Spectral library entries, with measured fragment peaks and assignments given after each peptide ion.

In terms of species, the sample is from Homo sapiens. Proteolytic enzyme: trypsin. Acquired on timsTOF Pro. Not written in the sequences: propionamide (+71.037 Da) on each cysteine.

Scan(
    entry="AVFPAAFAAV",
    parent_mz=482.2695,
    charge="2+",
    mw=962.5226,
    mz_array=[867.401, 866.430, 866.387, 863.441, 849.443, 806.339, 766.427, 765.357, 750.354, 749.417, 741.422, 740.481, 739.359, 721.391, 704.384, 682.399, 672.407, 669.373, 646.368, 598.365, 557.312, 557.255, 550.323, 539.310, 528.724, 528.380, 525.340, 522.300, 520.296, 517.293, 478.259, 463.272, 461.258, 460.260, 457.285, 443.253, 443.229, 433.249, 432.742, 432.248, 430.287, 428.285, 415.236, 412.674, 412.210, 398.737, 397.220, 387.103, 385.262, 379.232, 371.176, 361.186, 353.701, 352.690, 337.212, 329.217, 318.184, 312.192, 310.214, 294.182, 288.203, 263.172, 262.158, 216.133],
    intensity_array=[10, 6, 12, 9, 5, 5, 75, 26, 7, 7, 9, 5, 6, 5, 27, 7, 31, 19, 5, 5, 100, 6, 8, 6, 6, 7, 97, 18, 5, 10, 6, 15, 9, 15, 17, 6, 6, 10, 8, 8, 9, 25, 5, 6, 11, 6, 5, 5, 7, 18, 7, 12, 6, 6, 5, 32, 5, 8, 30, 8, 5, 6, 5, 6],
    ann=["", "", "", "", "", "", "", "", "", "", "", "", "", "", "b7", "", "", "", "y7", "", "b6", "", "", "b6-18", "", "", "", "", "", "", "", "", "", "", "", "", "", "", "", "", "", "", "b4", "", "", "", "b4-18", "", "", "", "", "", "", "", "", "", "b3", "", "", "", "", "", "", ""]
)
Confidence in the match: high, 98%

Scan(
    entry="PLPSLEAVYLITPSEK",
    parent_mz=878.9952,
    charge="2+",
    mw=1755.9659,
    mz_array=[1547.833, 1546.842, 1331.716, 1329.712, 1271.676, 1249.666, 1203.703, 1120.641, 1088.608, 1049.584, 989.566, 986.559, 970.517, 950.519, 880.893, 874.479, 866.429, 862.423, 860.524, 851.452, 835.377, 830.468, 830.438, 823.954, 787.457, 786.334, 779.457, 773.921, 764.917, 760.392, 732.390, 722.405, 708.394, 689.383, 676.387, 674.378, 665.863, 665.360, 637.353, 623.272, 597.327, 588.306, 577.314, 561.292, 500.276, 498.254, 490.302, 489.271, 480.245, 471.257, 463.219, 462.236, 460.241, 447.259, 427.292, 427.219, 399.303, 399.226, 355.154, 314.217, 314.205, 296.197, 280.165, 230.118],
    intensity_array=[9, 7, 15, 23, 12, 10, 7, 6, 7, 23, 8, 12, 6, 29, 10, 9, 6, 6, 11, 9, 6, 8, 7, 6, 18, 5, 7, 100, 8, 6, 6, 11, 8, 7, 6, 20, 36, 35, 15, 8, 23, 6, 7, 30, 8, 7, 11, 6, 6, 6, 6, 8, 36, 6, 11, 12, 14, 6, 7, 6, 7, 21, 6, 6],
    ann=["y14 isotope", "y14", "", "", "", "y11", "", "y10", "", "y9", "", "", "b9", "y8", "", "", "", "", "", "", "", "y15^2", "", "", "y7", "", "", "y14^2", "y14-18^2", "", "", "", "b7", "", "", "y6", "", "", "b6", "", "int PSLEAV", "", "", "y5", "", "int PSLEA", "b5-18", "", "", "", "int EAVY", "", "y4", "int AVYL", "", "int PSLE", "", "int ITPS", "", "", "", "", "", ""]
)
Confidence in the match: high, 99%